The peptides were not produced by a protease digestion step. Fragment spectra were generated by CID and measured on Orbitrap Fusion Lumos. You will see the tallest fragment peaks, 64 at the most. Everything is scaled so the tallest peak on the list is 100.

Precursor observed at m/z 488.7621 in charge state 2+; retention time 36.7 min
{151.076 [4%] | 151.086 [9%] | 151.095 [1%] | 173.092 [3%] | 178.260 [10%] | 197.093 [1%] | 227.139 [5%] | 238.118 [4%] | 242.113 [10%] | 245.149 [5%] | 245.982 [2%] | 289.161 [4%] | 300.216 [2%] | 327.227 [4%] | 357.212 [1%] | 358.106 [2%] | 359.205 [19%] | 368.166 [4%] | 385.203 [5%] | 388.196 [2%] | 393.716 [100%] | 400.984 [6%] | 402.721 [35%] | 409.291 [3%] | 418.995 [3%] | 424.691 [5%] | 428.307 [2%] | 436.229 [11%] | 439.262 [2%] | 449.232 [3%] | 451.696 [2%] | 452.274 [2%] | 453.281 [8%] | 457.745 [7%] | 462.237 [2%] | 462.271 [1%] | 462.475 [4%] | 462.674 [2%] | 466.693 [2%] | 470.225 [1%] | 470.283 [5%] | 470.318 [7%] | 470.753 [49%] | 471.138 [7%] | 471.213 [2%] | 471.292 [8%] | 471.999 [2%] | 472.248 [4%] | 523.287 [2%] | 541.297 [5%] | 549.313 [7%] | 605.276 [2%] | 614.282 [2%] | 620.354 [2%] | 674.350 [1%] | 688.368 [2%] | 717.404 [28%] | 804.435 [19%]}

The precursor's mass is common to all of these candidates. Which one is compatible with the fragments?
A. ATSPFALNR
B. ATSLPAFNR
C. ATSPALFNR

It is C, ATSPALFNR. Matched b and y ions by option: 8 for A, 9 for B and 11 for C.

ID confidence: very strong
Peak assignments:
173.092  b2
242.113  b3-H2O
289.161  y2
359.205  y6^2+
393.716  y7-H2O^2+
402.721  y7^2+
436.229  y3
523.287  b6-H2O
541.297  b6
549.313  y4
620.354  y5
688.368  b7
717.404  y6
804.435  y7